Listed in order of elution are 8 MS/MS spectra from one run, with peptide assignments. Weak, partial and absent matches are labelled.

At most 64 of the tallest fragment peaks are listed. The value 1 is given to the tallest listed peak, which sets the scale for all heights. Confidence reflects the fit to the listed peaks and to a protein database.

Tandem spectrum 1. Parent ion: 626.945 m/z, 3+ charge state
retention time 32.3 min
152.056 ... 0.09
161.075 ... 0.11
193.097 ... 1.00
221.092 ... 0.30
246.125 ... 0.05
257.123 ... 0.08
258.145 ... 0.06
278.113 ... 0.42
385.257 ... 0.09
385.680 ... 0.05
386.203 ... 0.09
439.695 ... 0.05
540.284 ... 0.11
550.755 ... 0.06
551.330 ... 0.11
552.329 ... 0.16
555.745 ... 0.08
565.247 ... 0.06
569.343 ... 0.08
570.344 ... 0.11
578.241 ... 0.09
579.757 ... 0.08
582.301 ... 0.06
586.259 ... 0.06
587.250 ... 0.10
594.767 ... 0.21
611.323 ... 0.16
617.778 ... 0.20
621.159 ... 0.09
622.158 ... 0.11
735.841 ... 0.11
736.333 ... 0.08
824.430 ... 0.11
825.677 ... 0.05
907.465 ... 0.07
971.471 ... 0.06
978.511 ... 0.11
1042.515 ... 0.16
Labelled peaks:
| m/z | ion |
|---|---|
| 540.284 | y4+ |
| 611.323 | y5+ +A |
| 824.430 | y7+ +NV |
| 971.471 | y8+ +M[Oxidation] |
| 1042.515 | y9+ +A |
| 735.841 | y14++ |
| 221.092 | b2+ +GY |
| 278.113 | b3+ +G |
| 258.145 | y2-NH3+ |
| 386.203 | y3-NH3+ |
| 978.511 | y9-CH4SO+ |
| 193.097 | a2+ |
| 257.123 | QQ internal |
Likeliest peptide: GYGMGDAGQAM[Oxidation]NVAHQQK
Confidence: 90%
PTMs: oxidation on M11 | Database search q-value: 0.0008 | Order not fixed by the main ion series: G1-Y2, G5-Q9, N12-V13, H15-K18

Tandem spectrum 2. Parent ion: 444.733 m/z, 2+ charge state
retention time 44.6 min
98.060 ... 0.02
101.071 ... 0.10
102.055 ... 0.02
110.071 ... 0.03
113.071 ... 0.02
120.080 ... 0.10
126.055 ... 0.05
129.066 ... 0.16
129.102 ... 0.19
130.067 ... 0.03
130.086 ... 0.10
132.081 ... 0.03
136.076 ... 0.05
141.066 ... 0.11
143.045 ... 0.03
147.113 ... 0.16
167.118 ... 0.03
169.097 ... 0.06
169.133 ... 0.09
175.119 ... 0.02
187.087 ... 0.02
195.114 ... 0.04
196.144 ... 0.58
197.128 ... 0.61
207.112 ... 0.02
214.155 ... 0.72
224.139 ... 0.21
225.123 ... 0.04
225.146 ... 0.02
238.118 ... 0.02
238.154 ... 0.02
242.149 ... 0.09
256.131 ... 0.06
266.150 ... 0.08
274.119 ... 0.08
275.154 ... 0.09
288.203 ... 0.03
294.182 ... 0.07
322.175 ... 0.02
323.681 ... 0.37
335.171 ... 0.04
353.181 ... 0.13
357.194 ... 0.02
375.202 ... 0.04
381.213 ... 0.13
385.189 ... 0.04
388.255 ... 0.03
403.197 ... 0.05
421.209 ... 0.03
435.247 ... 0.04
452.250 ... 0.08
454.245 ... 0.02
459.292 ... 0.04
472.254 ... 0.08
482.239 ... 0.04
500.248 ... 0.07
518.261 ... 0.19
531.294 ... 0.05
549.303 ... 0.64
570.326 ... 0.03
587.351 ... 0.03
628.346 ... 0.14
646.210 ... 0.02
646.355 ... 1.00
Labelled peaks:
| m/z | ion |
|---|---|
| 147.113 | y1+ +K |
| 388.255 | y4+ +AGL |
| 459.292 | y5+ +A |
| 587.351 | y6+ +Q |
| 294.182 | y6++ |
| 129.102 | y1-H2O+ |
| 130.086 | y1-NH3+ |
| 570.326 | y6-NH3+ |
| 274.119 | a2+ |
| 101.071 | immonium Q |
Likeliest peptide: DWQAAGLK
Confidence: 90%
PTMs: none | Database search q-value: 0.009 | Order not fixed by the main ion series: D1-W2, A5-L7
Likely also present: QLPPASFK/2 at m/z 444.25, with b2+ 242.149, y3+ 381.213, y4+ 452.250, y5+ 549.303, y6+ 646.355

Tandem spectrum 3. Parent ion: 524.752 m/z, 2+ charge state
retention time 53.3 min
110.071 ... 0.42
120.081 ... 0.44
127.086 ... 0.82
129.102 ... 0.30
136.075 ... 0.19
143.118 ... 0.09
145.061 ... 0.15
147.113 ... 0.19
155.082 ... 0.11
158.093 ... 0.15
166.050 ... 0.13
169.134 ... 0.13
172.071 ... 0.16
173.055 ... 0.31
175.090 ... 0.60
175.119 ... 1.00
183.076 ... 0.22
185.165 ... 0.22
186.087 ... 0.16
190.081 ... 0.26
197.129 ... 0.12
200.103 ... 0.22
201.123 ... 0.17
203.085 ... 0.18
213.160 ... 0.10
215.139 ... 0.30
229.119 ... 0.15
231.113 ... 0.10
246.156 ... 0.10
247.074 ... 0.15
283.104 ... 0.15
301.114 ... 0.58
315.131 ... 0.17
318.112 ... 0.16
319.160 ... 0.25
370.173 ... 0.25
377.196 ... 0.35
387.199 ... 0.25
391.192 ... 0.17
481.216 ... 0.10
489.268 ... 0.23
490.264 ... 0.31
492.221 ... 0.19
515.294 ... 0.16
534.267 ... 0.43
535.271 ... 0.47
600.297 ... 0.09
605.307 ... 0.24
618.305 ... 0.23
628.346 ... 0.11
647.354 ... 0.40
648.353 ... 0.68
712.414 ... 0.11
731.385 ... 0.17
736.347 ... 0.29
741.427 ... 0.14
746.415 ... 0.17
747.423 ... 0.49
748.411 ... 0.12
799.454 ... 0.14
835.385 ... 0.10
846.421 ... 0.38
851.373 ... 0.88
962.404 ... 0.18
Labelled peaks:
| m/z | ion |
|---|---|
| 147.113 | y1+ +K |
| 319.160 | y3+ +GD |
| 489.268 | y5+ +GL |
| 618.305 | y6+ +E |
| 731.385 | y7+ +I |
| 846.421 | y8+ +D |
| 203.085 | b2+ +AM |
| 318.112 | b3+ +D |
| 129.102 | y1-H2O+ |
| 600.297 | y6-H2O+ |
| 175.090 | a2+ |
Likeliest peptide: AMDIEGLGDK
Confidence: 90%
PTMs: none | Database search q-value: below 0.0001 | Order not fixed by the main ion series: A1-M2, G6-L7, G8-D9
Likely also present: AQDMLDAMR/2 at m/z 525.74, with y1+ 175.119, b2+ 200.103, b3+ 315.131, y3+ 377.196, y4+ 492.221, y5+ 605.307, y6+ 736.347, y7+ 851.373

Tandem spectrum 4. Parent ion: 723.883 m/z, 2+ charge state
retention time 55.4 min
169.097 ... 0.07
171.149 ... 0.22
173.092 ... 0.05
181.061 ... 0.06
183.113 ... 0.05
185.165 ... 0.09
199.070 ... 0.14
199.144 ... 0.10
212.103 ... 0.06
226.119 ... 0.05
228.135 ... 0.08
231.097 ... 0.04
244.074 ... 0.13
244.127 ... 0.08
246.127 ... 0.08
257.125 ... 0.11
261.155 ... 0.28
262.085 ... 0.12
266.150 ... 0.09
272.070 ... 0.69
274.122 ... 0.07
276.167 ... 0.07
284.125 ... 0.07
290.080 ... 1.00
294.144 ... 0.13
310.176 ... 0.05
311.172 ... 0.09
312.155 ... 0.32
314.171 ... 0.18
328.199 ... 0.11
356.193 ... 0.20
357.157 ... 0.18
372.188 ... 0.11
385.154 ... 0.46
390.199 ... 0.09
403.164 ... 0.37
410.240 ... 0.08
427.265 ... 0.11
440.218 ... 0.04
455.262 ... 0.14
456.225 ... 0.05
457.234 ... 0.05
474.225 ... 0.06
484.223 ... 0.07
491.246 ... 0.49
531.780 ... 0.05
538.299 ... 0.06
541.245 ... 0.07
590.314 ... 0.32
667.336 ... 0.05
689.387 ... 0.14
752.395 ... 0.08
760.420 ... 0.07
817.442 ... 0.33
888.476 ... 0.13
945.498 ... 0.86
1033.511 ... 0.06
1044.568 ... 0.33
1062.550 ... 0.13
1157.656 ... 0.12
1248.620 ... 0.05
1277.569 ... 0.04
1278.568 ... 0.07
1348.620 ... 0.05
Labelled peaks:
| m/z | ion |
|---|---|
| 310.176 | y2+ +YK |
| 752.395 | y6+ |
| 1062.550 | y9+ +PNV |
| 531.780 | y9++ |
| 1248.620 | y11+ +DA |
| 199.144 | b2+ +VV |
| 314.171 | b3+ +D |
| 171.149 | a2+ |
Likeliest peptide: VVDAPNVTNVQYK
Confidence: 90%
PTMs: none | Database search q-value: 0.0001 | Order not fixed by the main ion series: P5-V7, T8-Q11, Y12-K13
Likely also present: EC[Carbamidomethyl]LVGAGAVVTENK/2 at m/z 723.87, with y2+ 261.155, b2+ 290.080, y3+ 390.199, b3+ 403.164, y4+ 491.246, y5+ 590.314, y6+ 689.387, y7+ 760.420, y8+ 817.442, y9+ 888.476, y10+ 945.498, y11+ 1044.568, y12+ 1157.656

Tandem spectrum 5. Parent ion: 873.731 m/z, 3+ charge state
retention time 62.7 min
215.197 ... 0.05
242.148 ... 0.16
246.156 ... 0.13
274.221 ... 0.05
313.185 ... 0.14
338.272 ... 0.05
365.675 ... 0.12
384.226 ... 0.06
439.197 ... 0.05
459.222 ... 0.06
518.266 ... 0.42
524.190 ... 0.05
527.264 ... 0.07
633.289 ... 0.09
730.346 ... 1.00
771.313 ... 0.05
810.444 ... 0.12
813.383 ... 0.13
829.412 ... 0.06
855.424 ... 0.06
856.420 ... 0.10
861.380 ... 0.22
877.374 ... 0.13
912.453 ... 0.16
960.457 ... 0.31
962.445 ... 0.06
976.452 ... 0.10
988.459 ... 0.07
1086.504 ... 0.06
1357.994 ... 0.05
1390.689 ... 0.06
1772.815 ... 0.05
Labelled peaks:
| m/z | ion |
|---|---|
| 246.156 | y2+ +AR |
| 518.266 | y5+ +GSQ |
| 633.289 | y6+ +D |
| 730.346 | y7+ +P |
| 365.675 | y7++ |
| 861.380 | y8+ +M |
| 960.457 | y9+ +V |
| 242.148 | b2+ +LQ |
| 313.185 | b3+ +A |
| 384.226 | b4+ +A |
Likeliest peptide: LQAAM[Oxidation]EEAQGQGGDSGIVMPDGSQAR
Confidence: 50%
Lower-ranked matches: LQAAMEEAQGQGGDSGIVM[Oxidation]PDGSQAR (prob. 40%)
The site of the modification is ambiguous.

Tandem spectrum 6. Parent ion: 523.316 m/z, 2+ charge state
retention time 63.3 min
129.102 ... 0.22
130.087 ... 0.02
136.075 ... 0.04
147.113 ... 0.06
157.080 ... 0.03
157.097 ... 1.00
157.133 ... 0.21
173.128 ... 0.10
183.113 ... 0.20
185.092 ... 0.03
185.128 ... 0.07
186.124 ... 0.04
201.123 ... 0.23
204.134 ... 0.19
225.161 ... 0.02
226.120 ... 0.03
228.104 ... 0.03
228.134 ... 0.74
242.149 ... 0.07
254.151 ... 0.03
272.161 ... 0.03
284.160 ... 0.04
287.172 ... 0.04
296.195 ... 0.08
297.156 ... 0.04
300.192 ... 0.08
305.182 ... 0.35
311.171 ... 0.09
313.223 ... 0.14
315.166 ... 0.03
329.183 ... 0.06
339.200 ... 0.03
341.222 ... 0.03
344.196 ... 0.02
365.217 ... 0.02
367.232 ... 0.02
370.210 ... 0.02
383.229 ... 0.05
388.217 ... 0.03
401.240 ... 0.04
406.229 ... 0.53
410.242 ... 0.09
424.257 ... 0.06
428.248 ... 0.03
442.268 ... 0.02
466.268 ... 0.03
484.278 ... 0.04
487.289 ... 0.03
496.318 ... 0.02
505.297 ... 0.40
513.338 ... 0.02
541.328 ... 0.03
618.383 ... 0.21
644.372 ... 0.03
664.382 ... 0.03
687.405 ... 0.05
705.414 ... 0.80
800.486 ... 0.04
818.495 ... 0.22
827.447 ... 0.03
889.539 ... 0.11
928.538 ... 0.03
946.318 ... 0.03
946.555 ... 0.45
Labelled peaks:
| m/z | ion |
|---|---|
| 147.113 | y1+ +K |
| 204.134 | y2+ +G |
| 305.182 | y3+ +T |
| 406.229 | y4+ +T |
| 505.297 | y5+ +V |
| 618.383 | y6+ +I |
| 705.414 | y7+ +S |
| 818.495 | y8+ +L |
| 889.539 | y9+ +A |
| 946.555 | y10+ +G |
| 157.097 | b2+ +VG |
| 228.134 | b3+ +A |
| 341.222 | b4+ +L |
| 428.248 | b5+ +S |
| 541.328 | b6+ +I |
| 130.087 | y1-NH3+ |
| 186.124 | y2-H2O+ |
| 287.172 | y3-H2O+ |
| 388.217 | y4-H2O+ |
| 487.289 | y5-H2O+ |
| 687.405 | y7-H2O+ |
| 800.486 | y8-H2O+ |
| 401.240 | y8-NH3++ |
| 928.538 | y10-H2O+ |
| 410.242 | b5-H2O+ |
| 129.102 | a2+ |
| 313.223 | a4+ |
| 513.338 | a6+ |
| 157.133 | AL-CO internal |
| 173.128 | LS-CO internal |
| 183.113 | LS-H2O internal |
| 185.128 | AL internal |
| 201.123 | LS internal |
| 242.149 | GAL internal |
| 254.151 | ALS-H2O internal |
| 272.161 | ALS internal |
| 300.192 | SIV internal |
| 329.183 | GALS internal |
Likeliest peptide: VGALSIVTTGK
Confidence: 99%
PTMs: none | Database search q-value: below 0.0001 | Order not fixed by the main ion series: none

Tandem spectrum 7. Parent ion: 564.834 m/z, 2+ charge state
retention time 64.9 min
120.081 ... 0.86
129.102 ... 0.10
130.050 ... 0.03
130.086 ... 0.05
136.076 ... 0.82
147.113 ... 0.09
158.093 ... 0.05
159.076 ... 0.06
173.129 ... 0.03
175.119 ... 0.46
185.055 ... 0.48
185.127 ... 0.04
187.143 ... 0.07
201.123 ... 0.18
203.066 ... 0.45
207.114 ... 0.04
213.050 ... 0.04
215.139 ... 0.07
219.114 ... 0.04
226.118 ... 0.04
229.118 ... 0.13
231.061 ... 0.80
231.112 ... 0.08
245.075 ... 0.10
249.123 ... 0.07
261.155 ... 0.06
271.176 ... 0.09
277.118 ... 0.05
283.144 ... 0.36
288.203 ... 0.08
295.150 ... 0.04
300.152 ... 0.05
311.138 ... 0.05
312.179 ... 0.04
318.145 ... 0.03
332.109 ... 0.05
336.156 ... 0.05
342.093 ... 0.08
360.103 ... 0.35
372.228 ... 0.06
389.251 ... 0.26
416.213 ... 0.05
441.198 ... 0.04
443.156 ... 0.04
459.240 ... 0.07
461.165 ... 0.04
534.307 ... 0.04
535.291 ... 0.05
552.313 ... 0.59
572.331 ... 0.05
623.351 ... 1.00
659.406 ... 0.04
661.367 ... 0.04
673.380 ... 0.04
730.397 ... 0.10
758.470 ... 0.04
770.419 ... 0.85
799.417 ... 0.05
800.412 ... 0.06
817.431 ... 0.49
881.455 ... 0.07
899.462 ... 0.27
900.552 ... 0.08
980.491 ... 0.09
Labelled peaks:
| m/z | ion |
|---|---|
| 147.113 | y1+ +K |
| 659.406 | y6+ |
| 758.470 | y7+ +V |
| 900.552 | y9+ +AA |
| 229.118 | b2+ +VE |
| 300.152 | b3+ +A |
| 129.102 | y1-H2O+ |
| 130.086 | y1-NH3+ |
| 201.123 | a2+ |
Likeliest peptide: VEAAVQSLIAK
Confidence: 90%
PTMs: none | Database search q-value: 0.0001 | Order not fixed by the main ion series: V1-E2, Q6-A10
Likely also present: DDEFAYTIR/2 at m/z 565.26, with y1+ 175.119, b2+ 231.061, y2+ 288.203, b3+ 360.103, y3+ 389.251, y4+ 552.313, y5+ 623.351, y6+ 770.419, y7+ 899.462

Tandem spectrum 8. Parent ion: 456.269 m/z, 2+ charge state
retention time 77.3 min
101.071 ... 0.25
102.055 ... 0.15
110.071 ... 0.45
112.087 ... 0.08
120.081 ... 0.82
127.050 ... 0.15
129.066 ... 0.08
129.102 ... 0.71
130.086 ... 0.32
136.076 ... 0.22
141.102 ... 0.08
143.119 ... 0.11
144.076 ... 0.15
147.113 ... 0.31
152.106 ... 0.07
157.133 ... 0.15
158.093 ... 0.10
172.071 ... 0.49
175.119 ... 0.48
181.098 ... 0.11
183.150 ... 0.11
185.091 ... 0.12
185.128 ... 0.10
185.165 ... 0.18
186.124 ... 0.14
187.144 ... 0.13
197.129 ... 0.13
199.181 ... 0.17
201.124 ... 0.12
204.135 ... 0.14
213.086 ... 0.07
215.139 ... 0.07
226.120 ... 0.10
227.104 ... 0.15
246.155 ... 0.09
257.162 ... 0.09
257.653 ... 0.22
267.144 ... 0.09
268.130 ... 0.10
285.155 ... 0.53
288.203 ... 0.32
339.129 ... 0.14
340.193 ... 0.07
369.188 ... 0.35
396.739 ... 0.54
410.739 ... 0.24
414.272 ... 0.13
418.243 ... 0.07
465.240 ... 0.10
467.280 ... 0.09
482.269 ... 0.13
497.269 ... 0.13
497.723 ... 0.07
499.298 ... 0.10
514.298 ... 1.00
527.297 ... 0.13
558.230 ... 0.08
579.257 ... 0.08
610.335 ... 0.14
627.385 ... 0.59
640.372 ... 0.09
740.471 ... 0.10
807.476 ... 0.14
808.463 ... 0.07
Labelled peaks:
| m/z | ion |
|---|---|
| 175.119 | y1+ +R |
| 288.203 | y2+ +L |
| 514.298 | y4+ +PE |
| 257.653 | y4++ |
| 627.385 | y5+ +L |
| 740.471 | y6+ +L |
| 172.071 | b2+ +NG |
| 285.155 | b3+ +L |
| 158.093 | y1-NH3+ |
| 497.269 | y4-NH3+ |
| 267.144 | b3-H2O+ |
| 268.130 | b3-NH3+ |
| 144.076 | a2+ |
| 257.162 | a3+ |
| 102.055 | immonium E |
| 112.087 | immonium R-NH3 |
Likeliest peptide: NGLLPELR
Confidence: 98%
PTMs: none | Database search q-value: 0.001 | Order not fixed by the main ion series: N1-G2, P5-E6

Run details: The sample material stems from Cupriavidus metallidurans CH34. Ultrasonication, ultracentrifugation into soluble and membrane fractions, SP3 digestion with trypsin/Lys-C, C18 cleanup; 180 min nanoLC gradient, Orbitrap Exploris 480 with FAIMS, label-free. Sample details: medium: Tris-buffered mineral salt medium with sodium gluconate. The protein sample was treated with trypsin for digestion. Mass spectrometer Orbitrap Exploris 480, fragmentation HCD.